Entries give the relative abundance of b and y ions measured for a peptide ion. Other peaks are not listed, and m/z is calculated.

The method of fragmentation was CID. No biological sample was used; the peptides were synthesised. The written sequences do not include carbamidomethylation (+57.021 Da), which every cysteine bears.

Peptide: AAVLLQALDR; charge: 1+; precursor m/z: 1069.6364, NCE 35
- 355.234/79.0% "b4"
- 468.318/100.0% "b5"
- 474.267/37.0% "y4"
- 596.377/40.0% "b6"
- 602.326/27.0% "y5"
- 667.414/93.0% "b7"
- 715.410/31.0% "y6"
- 780.498/47.0% "b8"
- 828.494/19.0% "y7"
- 895.525/34.0% "b9"
- 927.562/27.0% "y8"
- 998.599/11.0% "y9"

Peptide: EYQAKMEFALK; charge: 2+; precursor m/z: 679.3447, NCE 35
- 260.197/13.0% "y2"
- 293.113/5.0% "b2"
- 310.656/2.0% "b5 2+"
- 331.234/12.0% "y3"
- 421.172/16.0% "b3"
- 433.744/2.0% "y7 2+"
- 469.262/5.0% "y8 2+"
- 478.302/44.0% "y4"
- 492.209/13.0% "b4"
- 514.231/2.0% "b8 2+"
- 533.292/34.0% "y9 2+"
- 549.750/2.0% "b9 2+"
- 606.292/3.0% "b10 2+"
- 607.345/40.0% "y5"
- 614.823/100.0% "y10 2+"
- 620.304/7.0% "b5"
- 738.385/98.0% "y6"
- 751.344/9.0% "b6"
- 866.480/71.0% "y7"
- 880.387/22.0% "b7"
- 937.518/91.0% "y8"
- 1027.455/6.0% "b8"
- 1065.576/23.0% "y9"
- 1098.492/18.0% "b9"
- 1211.577/28.0% "b10"

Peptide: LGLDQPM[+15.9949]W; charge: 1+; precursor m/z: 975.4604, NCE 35
- 352.133/6.0% "y2"
- 399.224/2.0% "b4"
- 449.185/100.0% "y3"
- 527.282/9.0% "b5"
- 577.244/7.0% "y4"
- 692.271/4.0% "y5"
- 771.371/32.0% "b7"
- 805.355/10.0% "y6"
- 862.376/12.0% "y7"

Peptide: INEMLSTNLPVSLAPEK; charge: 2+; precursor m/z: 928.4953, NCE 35
- 357.177/5.0% "b3"
- 373.208/30.0% "y3"
- 444.245/21.0% "y4"
- 488.217/11.0% "b4"
- 557.329/6.0% "y5"
- 601.301/13.0% "b5"
- 644.361/26.0% "y6"
- 688.333/3.0% "b6"
- 743.430/1.0% "y7"
- 750.411/3.0% "y14 2+"
- 789.381/5.0% "b7"
- 814.932/10.0% "y15 2+"
- 840.483/100.0% "y8"
- 871.953/2.0% "y16 2+"
- 903.424/16.0% "b8"
- 953.567/46.0% "y9"
- 1016.508/34.0% "b9"
- 1067.609/26.0% "y10"
- 1113.561/1.0% "b10"
- 1168.657/25.0% "y11"
- 1212.629/20.0% "b11"
- 1255.689/55.0% "y12"
- 1299.661/13.0% "b12"
- 1368.773/16.0% "y13"
- 1412.745/20.0% "b13"
- 1483.782/39.0% "b14"
- 1499.814/7.0% "y14"
- 1628.856/1.0% "y15"
- 1709.878/5.0% "b16"

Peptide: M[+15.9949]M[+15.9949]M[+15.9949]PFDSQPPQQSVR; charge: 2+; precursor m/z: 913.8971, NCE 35
- 295.078/1.0% "b2"
- 361.219/3.0% "y3"
- 442.113/4.0% "b3"
- 489.278/4.0% "y4"
- 686.235/3.0% "b5"
- 693.344/1.0% "y12 2+"
- 714.389/5.0% "y6"
- 766.862/5.0% "y13 2+"
- 801.262/10.0% "b6"
- 811.442/100.0% "y7"
- 840.379/2.0% "y14 2+"
- 888.294/4.0% "b7"
- 939.501/5.0% "y8"
- 1016.352/37.0% "b8"
- 1026.533/13.0% "y9"
- 1113.405/2.0% "b9"
- 1141.560/7.0% "y10"
- 1338.516/3.0% "b11"
- 1385.681/11.0% "y12"
- 1466.575/3.0% "b12"
- 1532.716/2.0% "y13"
- 1652.675/3.0% "b14"

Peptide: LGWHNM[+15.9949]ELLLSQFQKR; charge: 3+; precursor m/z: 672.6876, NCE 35
- 357.192/14.3% "b3"
- 397.219/28.6% "y6 2+"
- 431.272/9.5% "y3"
- 442.690/9.5% "b7 2+"
- 453.761/23.8% "y7 2+"
- 494.251/19.0% "b4"
- 499.232/33.3% "b8 2+"
- 510.303/19.0% "y8 2+"
- 555.774/33.3% "b9 2+"
- 566.846/28.6% "y9 2+"
- 578.341/47.6% "y4"
- 608.294/33.3% "b5"
- 612.316/28.6% "b10 2+"
- 631.367/23.8% "y10 2+"
- 655.832/76.2% "b11 2+"
- 704.884/14.3% "y11 2+"
- 706.399/23.8% "y5"
- 719.861/9.5% "b12 2+"
- 755.329/9.5% "b6"
- 761.906/61.9% "y12 2+"
- 793.432/76.2% "y6"
- 830.435/100.0% "y13 2+"
- 884.372/19.0% "b7"
- 906.516/33.3% "y7"
- 921.472/4.8% "b15 2+"
- 923.475/19.0% "y14 2+"
- 951.986/9.5% "y15 2+"
- 997.456/23.8% "b8"
- 1019.600/9.5% "y8"
- 1110.540/28.6% "b9"

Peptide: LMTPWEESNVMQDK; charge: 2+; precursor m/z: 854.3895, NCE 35
- 262.140/2.0% "y2"
- 346.180/5.0% "b3"
- 390.198/3.0% "y3"
- 521.239/11.0% "y4"
- 620.307/3.0% "y5"
- 629.312/3.0% "b5"
- 633.277/3.0% "y10 2+"
- 681.803/100.0% "y11 2+"
- 732.327/75.0% "y12 2+"
- 734.350/5.0% "y6"
- 758.354/3.0% "b6"
- 797.847/2.0% "y13 2+"
- 821.382/11.0% "y7"
- 887.397/2.0% "b7"
- 950.425/11.0% "y8"
- 974.429/1.0% "b8"
- 1079.467/13.0% "y9"
- 1187.540/5.0% "b10"
- 1265.547/6.0% "y10"
- 1318.581/3.0% "b11"
- 1362.599/29.0% "y11"
- 1446.639/2.0% "b12"
- 1463.647/7.0% "y12"
- 1561.666/1.0% "b13"

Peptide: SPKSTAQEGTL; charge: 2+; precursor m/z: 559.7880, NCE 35
- 233.150/11.3% "y2"
- 290.171/7.0% "y3"
- 313.187/11.3% "b3"
- 415.206/2.8% "b8 2+"
- 419.214/18.3% "y4"
- 443.717/9.9% "b9 2+"
- 467.746/23.9% "y9 2+"
- 494.241/100.0% "b10 2+"
- 501.267/5.6% "b5"
- 516.272/11.3% "y10 2+"
- 547.272/26.8% "y5"
- 572.304/14.1% "b6"
- 618.309/7.0% "y6"
- 700.362/32.4% "b7"
- 719.357/5.6% "y7"
- 806.389/11.3% "y8"
- 829.405/32.4% "b8"
- 886.427/28.2% "b9"
- 934.484/8.5% "y9"
- 987.474/11.3% "b10"

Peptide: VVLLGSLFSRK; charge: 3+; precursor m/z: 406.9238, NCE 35
- 199.144/65.9% "b2"
- 312.228/11.4% "b3"
- 397.730/20.5% "y7 2+"
- 425.312/2.3% "b4"
- 454.272/70.5% "y8 2+"
- 510.814/100.0% "y9 2+"
- 537.314/4.5% "y4"
- 560.348/93.2% "y10 2+"
- 794.452/2.3% "y7"

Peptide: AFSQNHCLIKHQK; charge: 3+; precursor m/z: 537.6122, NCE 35
- 219.113/5.0% "b2"
- 412.230/3.0% "y3"
- 463.766/1.0% "y7 2+"
- 589.317/8.0% "y9 2+"
- 653.409/8.0% "y5"
- 696.862/100.0% "y11 2+"
- 732.862/7.0% "b12 2+"
- 770.396/4.0% "y12 2+"